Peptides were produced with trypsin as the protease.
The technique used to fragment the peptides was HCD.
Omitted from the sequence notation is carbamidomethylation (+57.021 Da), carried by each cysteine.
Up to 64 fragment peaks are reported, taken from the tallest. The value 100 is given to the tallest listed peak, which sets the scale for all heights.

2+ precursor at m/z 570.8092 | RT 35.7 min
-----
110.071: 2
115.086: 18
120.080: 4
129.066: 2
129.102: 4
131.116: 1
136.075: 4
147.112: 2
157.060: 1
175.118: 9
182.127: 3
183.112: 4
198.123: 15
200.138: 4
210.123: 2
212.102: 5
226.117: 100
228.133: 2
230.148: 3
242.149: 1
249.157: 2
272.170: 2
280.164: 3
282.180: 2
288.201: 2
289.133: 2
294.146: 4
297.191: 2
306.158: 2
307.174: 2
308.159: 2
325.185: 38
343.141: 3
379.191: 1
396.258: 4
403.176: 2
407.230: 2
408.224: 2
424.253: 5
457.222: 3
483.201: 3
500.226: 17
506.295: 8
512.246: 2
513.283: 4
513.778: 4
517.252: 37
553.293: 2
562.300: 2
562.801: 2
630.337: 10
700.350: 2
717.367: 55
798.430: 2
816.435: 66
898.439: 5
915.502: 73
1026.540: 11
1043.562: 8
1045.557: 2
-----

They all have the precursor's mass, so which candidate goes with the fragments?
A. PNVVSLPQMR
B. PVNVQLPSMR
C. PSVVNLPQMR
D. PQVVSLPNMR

D.

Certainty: 0.99
Explained peaks: 175.118 is y1, 306.158 is y2, 517.252 is y4, 630.337 is y5, 717.367 is y6, 816.435 is y7, 915.502 is y8, 1043.562 is y9, 226.117 is b2, 325.185 is b3, 424.253 is b4, 289.133 is y2-NH3, 403.176 is y3-NH3, 500.226 is y4-NH3, 798.430 is y7-H2O, 1026.540 is y9-NH3, 513.283 is y9-H2O++, 307.174 is b3-H2O, 308.159 is b3-NH3, 407.230 is b4-NH3, 198.123 is a2, 297.191 is a3, 396.258 is a4, 562.300 is precursor-NH3++, 200.138 is int. QV-CO, 212.102 is int. PN, 228.133 is int. QV, 343.141 is int. PNM, 562.801 is precursor-NH3++ isotope